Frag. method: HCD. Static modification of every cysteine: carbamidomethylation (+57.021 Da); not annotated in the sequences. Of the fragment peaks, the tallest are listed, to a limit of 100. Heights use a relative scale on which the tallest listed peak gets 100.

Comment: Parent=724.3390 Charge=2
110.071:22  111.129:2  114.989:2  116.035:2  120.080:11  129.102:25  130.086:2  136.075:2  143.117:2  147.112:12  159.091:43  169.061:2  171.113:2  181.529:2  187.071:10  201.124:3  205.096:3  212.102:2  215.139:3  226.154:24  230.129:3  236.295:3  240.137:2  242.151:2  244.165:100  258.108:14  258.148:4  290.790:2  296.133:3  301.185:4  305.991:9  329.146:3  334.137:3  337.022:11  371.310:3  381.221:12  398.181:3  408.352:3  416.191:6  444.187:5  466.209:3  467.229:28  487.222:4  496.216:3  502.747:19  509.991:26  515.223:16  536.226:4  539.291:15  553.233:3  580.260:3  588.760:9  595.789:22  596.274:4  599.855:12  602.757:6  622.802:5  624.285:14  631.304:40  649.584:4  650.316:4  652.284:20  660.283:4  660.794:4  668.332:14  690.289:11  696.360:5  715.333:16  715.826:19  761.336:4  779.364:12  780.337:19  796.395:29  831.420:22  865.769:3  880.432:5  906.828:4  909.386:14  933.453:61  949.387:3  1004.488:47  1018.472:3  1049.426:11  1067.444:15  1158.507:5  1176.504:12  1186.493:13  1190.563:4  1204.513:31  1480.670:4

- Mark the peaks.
  y1 +K	147.112
y2 +P	244.165
y3 +H	381.221
y5 +GT	539.291
y6 +E	668.332
y7 +Q	796.395
y8 +H	933.453
y8^2+	467.229
y9 +A	1004.488
y9^2+	502.747
y10 +W	1190.563
y10^2+	595.789
y11^2+ +A	631.304
b2 +AD	187.071
b3 +A	258.108
b4 +W	444.187
b5 +A	515.223
b6 +H	652.284
b7 +Q	780.337
b8 +E	909.386
b10 +GT	1067.444
b11 +H	1204.513
b11^2+	602.757
y1-H2O	129.102
y1-NH3	130.086
y2-H2O	226.154
y6-H2O	650.316
y7-NH3	779.364
y11-NH3^2+	622.802
b2-H2O	169.061
b9-NH3	949.387
b10-H2O	1049.426
b11-H2O	1186.493
a4	416.191
a6	624.285
prec-H2O^2+	715.333
prec-NH3^2+	715.826
internal GTH	296.133
imm. H	110.071
imm. W	159.091

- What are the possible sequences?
  ADAWAHQEGTHPK (0.99)

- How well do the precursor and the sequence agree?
  The calculated m/z equals 724.3393; accordingly, the error equals -0.4 ppm.

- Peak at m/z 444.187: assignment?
  The annotation at m/z 444.187 is b4, which stands for the first 4 residues (ADAW), charge 1+.

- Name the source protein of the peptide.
  Serine/threonine-protein kinase TBK1 (TBK1, Q9UHD2), residues 533 to 545.

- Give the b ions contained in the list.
  b2, b3, b4, b5, b6, b7, b8, b10 and b11.